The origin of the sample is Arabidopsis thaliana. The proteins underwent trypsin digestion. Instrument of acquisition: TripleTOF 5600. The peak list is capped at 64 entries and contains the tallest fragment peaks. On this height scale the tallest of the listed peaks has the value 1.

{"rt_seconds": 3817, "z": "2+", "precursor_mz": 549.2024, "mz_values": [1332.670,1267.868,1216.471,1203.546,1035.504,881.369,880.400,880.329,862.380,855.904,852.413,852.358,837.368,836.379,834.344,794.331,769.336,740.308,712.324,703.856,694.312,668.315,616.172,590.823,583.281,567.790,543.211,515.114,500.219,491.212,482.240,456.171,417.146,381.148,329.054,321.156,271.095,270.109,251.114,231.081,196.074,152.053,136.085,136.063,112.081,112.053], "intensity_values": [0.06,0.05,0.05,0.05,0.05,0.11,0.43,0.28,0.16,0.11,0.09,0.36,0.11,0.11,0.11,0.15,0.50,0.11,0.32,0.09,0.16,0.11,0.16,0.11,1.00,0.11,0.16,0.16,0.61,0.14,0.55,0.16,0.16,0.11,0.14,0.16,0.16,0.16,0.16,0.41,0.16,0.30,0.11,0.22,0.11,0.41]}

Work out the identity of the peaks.
y4 = 482.240, y5 +T = 583.281, y6 +E = 712.324, y7 +G = 769.336, b2 +M(ox)T(ph) = 329.054, b4 +GE = 515.114, b5 +T = 616.172, y2-NH3 = 321.156, y6-H2O = 694.312, b2-H3PO4 = 231.081, b4-H3PO4 = 417.146, parent-H3PO4 2+ = 500.219

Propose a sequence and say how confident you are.
M(ox)T(ph)GETGSYR [0.99]

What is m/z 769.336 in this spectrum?
m/z 769.336 is assigned as y7, that is, the last 7 residues (GETGSYR), charge 1+.

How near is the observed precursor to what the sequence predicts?
Calculated m/z: 549.2021; error: +0.6 ppm.